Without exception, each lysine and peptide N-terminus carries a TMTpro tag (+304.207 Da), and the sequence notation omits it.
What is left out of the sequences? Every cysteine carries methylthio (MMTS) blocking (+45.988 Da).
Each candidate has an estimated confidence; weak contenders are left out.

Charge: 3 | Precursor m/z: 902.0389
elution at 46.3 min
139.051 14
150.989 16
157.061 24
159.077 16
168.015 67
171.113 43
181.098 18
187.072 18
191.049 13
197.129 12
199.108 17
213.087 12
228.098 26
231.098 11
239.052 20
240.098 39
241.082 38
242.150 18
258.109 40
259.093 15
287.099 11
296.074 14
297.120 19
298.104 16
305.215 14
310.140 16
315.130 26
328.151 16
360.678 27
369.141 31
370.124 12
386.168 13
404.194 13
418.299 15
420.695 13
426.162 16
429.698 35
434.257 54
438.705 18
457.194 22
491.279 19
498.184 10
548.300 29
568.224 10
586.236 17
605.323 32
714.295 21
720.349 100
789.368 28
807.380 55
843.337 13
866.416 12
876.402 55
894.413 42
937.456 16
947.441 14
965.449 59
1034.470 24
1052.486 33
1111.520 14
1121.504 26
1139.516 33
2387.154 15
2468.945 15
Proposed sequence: EGGGDSSASSPTEEEQEQGEIGAC
P(correct): 0.99
Formula: C99[13C]7H167N27[15N]2O49S2; Mass error: -5.0 ppm; Matched intensity: 77%; Cleavages seen: 13 of 23; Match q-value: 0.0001; Source protein: MARCKS-related protein (MARCKSL1, P49006); Measured neutral mass: 2703.095 Da; Specificity: one end was not made by the enzyme; Order taken from the database: P11-I21
Assigned peaks: 168.015 is y1+, 239.052 is y2+, 296.074 is y3+, 434.257 is b1+, 491.279 is b2+, 548.300 is b3+, 605.323 is b4+, 720.349 is b5+, 807.380 is b6+, 894.413 is b7+, 965.449 is b8+, 1052.486 is b9+, 1139.516 is b10+, 789.368 is b6-H2O+, 876.402 is b7-H2O+, 947.441 is b8-H2O+, 1034.470 is b9-H2O+, 1121.504 is b10-H2O+, 866.416 is a7+, 937.456 is a8+, 1111.520 is a10+, 159.077 is int SA, 171.113 is int IG, 181.098 is int PT-H2O, 187.072 is int GE, 199.108 is int PT, 213.087 is int TE-H2O, 231.098 is int TE, 240.098 is int EQ-H2O, 241.082 is int EE-H2O, 242.150 is int IGA, 258.109 is int EQ, 259.093 is int EE, 287.099 is int GGGD, 297.120 is int EQG-H2O, 310.140 is int PTE-H2O, 315.130 is int EQG, 328.151 is int PTE, 386.168 is int QEQ, 457.194 is int PTEE, 586.236 is int PTEEE, 714.295 is int PTEEEQ, 305.215 is intact tag

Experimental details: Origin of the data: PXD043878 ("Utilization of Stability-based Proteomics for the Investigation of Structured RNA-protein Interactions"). The sample was obtained from Homo sapiens. Experimental condition: strain: LNCaP; material: nuclear lysate. Protein digestion was performed with trypsin. Spectra were acquired by HCD fragmentation; the instrument was Orbitrap Exploris 480.